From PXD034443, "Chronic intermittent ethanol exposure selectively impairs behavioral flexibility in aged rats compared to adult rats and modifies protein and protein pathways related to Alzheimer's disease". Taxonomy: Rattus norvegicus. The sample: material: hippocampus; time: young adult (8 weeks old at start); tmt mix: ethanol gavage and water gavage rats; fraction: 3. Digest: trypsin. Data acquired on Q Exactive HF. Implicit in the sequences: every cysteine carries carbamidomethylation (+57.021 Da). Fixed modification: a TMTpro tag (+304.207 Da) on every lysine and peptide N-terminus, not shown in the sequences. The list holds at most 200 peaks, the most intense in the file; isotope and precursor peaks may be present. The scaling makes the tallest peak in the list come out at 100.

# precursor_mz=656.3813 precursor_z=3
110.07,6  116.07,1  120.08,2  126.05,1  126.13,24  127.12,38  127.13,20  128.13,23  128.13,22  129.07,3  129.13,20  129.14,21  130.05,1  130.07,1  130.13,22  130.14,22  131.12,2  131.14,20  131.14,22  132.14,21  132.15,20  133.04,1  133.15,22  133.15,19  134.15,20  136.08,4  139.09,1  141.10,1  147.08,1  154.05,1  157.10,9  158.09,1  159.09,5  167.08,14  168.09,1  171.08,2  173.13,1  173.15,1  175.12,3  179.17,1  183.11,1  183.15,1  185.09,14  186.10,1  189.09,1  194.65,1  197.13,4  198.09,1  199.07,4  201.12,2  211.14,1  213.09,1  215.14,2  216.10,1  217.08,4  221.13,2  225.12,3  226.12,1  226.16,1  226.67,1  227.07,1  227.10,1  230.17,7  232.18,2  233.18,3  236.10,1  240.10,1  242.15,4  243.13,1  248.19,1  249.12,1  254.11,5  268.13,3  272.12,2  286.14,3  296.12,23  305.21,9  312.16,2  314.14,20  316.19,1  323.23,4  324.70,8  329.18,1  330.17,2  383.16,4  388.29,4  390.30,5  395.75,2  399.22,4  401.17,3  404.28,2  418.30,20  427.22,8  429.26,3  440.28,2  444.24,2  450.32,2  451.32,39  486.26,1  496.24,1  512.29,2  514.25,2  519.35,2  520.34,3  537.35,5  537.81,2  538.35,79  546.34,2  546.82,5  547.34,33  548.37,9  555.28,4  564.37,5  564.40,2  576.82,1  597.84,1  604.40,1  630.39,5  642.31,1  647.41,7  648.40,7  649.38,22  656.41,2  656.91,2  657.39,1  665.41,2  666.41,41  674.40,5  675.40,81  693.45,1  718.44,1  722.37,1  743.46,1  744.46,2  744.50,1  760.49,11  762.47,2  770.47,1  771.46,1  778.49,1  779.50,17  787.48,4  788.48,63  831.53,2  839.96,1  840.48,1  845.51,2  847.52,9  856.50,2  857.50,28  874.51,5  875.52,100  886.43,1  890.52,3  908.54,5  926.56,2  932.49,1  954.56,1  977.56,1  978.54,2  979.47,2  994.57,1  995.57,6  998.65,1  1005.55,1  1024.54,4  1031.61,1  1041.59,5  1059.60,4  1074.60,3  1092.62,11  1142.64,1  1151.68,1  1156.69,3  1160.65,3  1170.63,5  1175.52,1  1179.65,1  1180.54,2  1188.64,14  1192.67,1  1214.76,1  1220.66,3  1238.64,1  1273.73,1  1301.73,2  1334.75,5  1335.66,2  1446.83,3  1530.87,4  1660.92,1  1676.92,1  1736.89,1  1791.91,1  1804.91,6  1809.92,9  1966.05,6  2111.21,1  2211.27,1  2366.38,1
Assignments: 126.13 reporter ion, 127.12 reporter ion, 127.13 reporter ion, 128.13 reporter ion, 128.13 reporter ion, 129.13 reporter ion, 129.14 reporter ion, 130.13 reporter ion, 130.14 reporter ion, 131.14 reporter ion, 131.14 reporter ion, 132.14 reporter ion, 132.15 reporter ion, 133.15 reporter ion, 133.15 reporter ion, 134.15 reporter ion, 157.10 internal SP-CO, 167.08 internal SP-H2O, 168.09 internal SP-H2O isotope, 173.13 internal LS-CO, 183.11 internal LS-H2O, 185.09 internal SP, 186.10 internal SP isotope, 189.09 internal SE-CO, 198.09 internal QS-H2O, 199.07 internal SE-H2O, 201.12 internal LS, 215.14 internal EL-CO, 216.10 internal QS, 217.08 internal SE, 225.12 internal EL-H2O, 226.16 y1++, 226.67 y1++ isotope, 242.15 internal QL, 243.13 internal EL, 254.11 internal SPS-H2O, 272.12 internal SPS, 296.12 internal PSE-H2O, 305.21 cleaved tag, 312.16 internal SEL-H2O, 314.14 internal PSE, 324.70 y3-H2O++, 329.18 internal QLS, 330.17 internal SEL, 390.30 a1, 401.17 internal SPSE, 418.30 b1, 427.22 internal PSEL, 451.32 y1, 519.35 a2, 520.34 y2-H2O, 537.81 y7-H2O++, 538.35 y2, 546.82 y7++, 547.34 b2, 555.28 internal PSELQ, 642.31 internal PSELQS, 647.41 a3, 648.40 y3-H2O, 649.38 y3-NH3, 666.41 y3, 675.40 b3, 760.49 a4, 762.47 y4-NH3, 770.47 b4-H2O, 771.46 b4-NH3, 779.50 y4, 788.48 b4, 847.52 a5, 857.50 b5-H2O, 875.52 b5, 890.52 y5-H2O, 908.54 y5, 954.56 b6-H2O, 977.56 y6-H2O, 978.54 y6-NH3, 995.57 y6, 1031.61 a7, 1041.59 b7-H2O, 1059.60 b7, 1074.60 y7-H2O, 1092.62 y7, 1160.65 a8, 1170.63 b8-H2O, 1179.65 y8, 1188.64 b8, 1273.73 a9, 1301.73 b9
Ranked matches:
1. LEQLSPSELQSK | near certain, 99%
Intensity explained: 83%; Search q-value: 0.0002; Order not shown by the fragments: none